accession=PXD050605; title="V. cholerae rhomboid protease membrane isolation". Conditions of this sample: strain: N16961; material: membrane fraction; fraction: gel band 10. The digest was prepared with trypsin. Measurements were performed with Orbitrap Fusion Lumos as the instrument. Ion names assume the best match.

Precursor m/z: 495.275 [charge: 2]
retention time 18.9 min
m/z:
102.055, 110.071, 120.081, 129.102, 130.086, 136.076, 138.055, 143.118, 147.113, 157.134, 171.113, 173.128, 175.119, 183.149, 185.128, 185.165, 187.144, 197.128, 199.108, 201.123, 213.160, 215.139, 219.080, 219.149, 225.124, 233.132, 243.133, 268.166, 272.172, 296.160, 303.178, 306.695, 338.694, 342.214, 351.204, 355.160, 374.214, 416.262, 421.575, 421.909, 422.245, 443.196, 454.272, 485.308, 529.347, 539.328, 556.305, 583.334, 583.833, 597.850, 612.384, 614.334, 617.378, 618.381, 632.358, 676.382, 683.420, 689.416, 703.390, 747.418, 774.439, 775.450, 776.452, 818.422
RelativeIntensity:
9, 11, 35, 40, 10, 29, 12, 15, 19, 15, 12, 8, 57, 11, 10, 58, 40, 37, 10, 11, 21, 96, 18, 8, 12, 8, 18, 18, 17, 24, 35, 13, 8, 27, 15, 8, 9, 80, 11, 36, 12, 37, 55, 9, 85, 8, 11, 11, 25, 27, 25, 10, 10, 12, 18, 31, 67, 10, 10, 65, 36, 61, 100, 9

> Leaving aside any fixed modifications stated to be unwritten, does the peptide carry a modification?
Yes: oxidation on M4.

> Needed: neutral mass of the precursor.
Using (m/z − 1.00728) × 2, the mass is 988.535 Da.

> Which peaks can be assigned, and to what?
y1 +R at 175.119 | y2 +Q at 303.178 | y3 +L at 416.262 | y4 +I at 529.347 | y5 +M(+15.99) at 676.382 | y5^2+ at 338.694 | y6 +A at 747.418 | y6^2+ at 374.214 | b2 +EL at 243.133 | y5-64 at 612.384 | y5-64^2+ at 306.695 | y6-64 at 683.420 | y6-64^2+ at 342.214 | y7-17^2+ at 422.245 | b2-18 at 225.124 | b3-18 at 296.160 | b4-18 at 443.196 | a1 at 102.055 | a2 at 215.139

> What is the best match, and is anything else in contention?
ELAM(+15.99)ILQR
Conf.: 99%
Lower-ranked matches: nothing close